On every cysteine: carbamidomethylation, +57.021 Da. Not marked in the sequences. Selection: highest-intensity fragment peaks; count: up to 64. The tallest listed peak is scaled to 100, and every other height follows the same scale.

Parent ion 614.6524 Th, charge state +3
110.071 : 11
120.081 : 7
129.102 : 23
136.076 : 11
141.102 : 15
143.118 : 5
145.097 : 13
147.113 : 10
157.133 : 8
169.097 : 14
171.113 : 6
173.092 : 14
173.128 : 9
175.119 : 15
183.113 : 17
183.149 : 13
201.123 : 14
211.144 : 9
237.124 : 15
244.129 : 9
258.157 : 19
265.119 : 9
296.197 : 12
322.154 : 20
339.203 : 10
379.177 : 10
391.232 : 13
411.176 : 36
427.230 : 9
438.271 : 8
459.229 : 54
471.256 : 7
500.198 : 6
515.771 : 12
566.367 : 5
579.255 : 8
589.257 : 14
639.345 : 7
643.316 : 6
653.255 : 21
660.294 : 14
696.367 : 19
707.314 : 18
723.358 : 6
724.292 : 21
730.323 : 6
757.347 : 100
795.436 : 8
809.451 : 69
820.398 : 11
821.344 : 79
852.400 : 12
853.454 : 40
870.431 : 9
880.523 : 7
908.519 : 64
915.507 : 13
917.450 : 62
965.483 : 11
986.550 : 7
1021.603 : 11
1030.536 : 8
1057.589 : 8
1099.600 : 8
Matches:
1) LGGDKPAGLVLPASEDM[+15.9949]R - 99%
Elemental formula: C78H132N22O27S | Mass error: +0.0 ppm | Matched intensity: 51% | Backbone bonds with an ion: 11 of 17 | Neutral mass: 1840.935 Da | Order taken from the database: L1-G2, G3-K5, P6-A7, S14-D16
Fragment assignments:
110.071 : 11 "unknown"
120.081 : 7 "unknown"
129.102 : 23 "unknown"
136.076 : 11 "unknown"
141.102 : 15 "unknown"
143.118 : 5 "a2"
145.097 : 13 "unknown"
147.113 : 10 "unknown"
157.133 : 8 "unknown"
169.097 : 14 "unknown"
171.113 : 6 "b2"
173.092 : 14 "unknown"
173.128 : 9 "unknown"
175.119 : 15 "y1"
183.113 : 17 "unknown"
183.149 : 13 "unknown"
201.123 : 14 "unknown"
211.144 : 9 "unknown"
237.124 : 15 "unknown"
244.129 : 9 "unknown"
258.157 : 19 "y2-CH4SO"
265.119 : 9 "unknown"
296.197 : 12 "unknown"
322.154 : 20 "y2"
339.203 : 10 "internal-PAGL"
379.177 : 10 "y7-CH4SO²⁺"
391.232 : 13 "unknown"
411.176 : 36 "y7²⁺"
427.230 : 9 "unknown"
438.271 : 8 "internal-PAGLV"
459.229 : 54 "unknown"
471.256 : 7 "b5"
500.198 : 6 "internal-PASED"
515.771 : 12 "unknown"
566.367 : 5 "unknown"
579.255 : 8 "unknown"
589.257 : 14 "y5-CH4SO"
639.345 : 7 "b7"
643.316 : 6 "unknown"
653.255 : 21 "y5"
660.294 : 14 "y6-CH4SO"
696.367 : 19 "b8"
707.314 : 18 "unknown"
723.358 : 6 "unknown"
724.292 : 21 "y6"
730.323 : 6 "unknown"
757.347 : 100 "y7-CH4SO"
795.436 : 8 "unknown"
809.451 : 69 "b9"
820.398 : 11 "unknown"
821.344 : 79 "y7"
852.400 : 12 "unknown"
853.454 : 40 "unknown"
870.431 : 9 "y8-CH4SO"
880.523 : 7 "a10"
908.519 : 64 "b10"
915.507 : 13 "unknown"
917.450 : 62 "unknown"
965.483 : 11 "unknown"
986.550 : 7 "unknown"
1021.603 : 11 "b11"
1030.536 : 8 "unknown"
1057.589 : 8 "unknown"
1099.600 : 8 "unknown"

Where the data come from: Enzymatic digestion was performed using trypsin. Instrument = Orbitrap Exploris 480; fragmentation = HCD.